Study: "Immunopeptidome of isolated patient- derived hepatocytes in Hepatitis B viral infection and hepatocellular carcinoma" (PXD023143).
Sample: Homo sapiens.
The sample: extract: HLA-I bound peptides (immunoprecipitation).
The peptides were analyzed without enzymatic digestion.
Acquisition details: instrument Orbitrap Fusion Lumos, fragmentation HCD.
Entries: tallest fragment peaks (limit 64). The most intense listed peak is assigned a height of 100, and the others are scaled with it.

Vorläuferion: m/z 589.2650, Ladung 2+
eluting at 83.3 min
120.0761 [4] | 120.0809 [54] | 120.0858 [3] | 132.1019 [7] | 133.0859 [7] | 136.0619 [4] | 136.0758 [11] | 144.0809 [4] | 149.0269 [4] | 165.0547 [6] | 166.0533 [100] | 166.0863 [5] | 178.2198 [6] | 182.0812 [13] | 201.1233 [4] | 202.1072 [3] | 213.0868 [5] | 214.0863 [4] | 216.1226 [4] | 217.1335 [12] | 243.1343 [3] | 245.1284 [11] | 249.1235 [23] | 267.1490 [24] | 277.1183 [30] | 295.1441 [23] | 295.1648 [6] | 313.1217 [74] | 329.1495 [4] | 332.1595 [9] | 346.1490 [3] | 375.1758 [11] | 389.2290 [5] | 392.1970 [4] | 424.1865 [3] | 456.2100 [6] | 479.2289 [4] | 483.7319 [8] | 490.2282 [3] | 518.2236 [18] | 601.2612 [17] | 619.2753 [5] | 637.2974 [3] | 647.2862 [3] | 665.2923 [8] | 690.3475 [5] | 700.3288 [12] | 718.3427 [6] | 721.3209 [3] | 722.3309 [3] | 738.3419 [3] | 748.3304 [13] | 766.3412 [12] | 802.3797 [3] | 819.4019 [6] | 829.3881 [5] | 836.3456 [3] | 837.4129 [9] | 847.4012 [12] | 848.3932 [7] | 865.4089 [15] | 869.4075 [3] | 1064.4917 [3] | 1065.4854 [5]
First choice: FPFSGETVFM(ox)
Estimated confidence: firm
Also possible: -
Modifications: oxidation on M10
Molecular formula: C56H76N10O16S
Theoretical neutral mass: 1176.5161 Da
Precursor mass error: -0.6 ppm
Intensity explained: 58%
Backbone bonds with an ion: 7 of 9
From protein: Coagulation factor VIII (F8, P00451)
Residues: 690-699
Organism: Homo sapiens
Measured neutral mass: 1176.515 Da
Residues the ladder does not order: F1-P2, G5-E6
Labelled peaks: [(166.0533, "y1"), (313.1217, "y2"), (120.0809, "F immonium"), (249.1235, "y2-CH4SO"), (518.2236, "int(PFSGE)"), (865.4089, "b8"), (748.3304, "b7-H2O"), (766.3412, "b7"), (847.4012, "b8-H2O"), (217.1335, "a2"), (245.1284, "b2"), (332.1595, "int(PFS)"), (837.4129, "a8"), (665.2923, "b6"), (619.2753, "int(PFSGET)"), (392.1970, "b3"), (479.2289, "b4"), (201.1233, "int(TV)"), (722.3309, "y7-CH4SO"), (738.3419, "a7"), (647.2862, "b6-H2O"), (869.4075, "y8-CH4SO"), (637.2974, "a6")]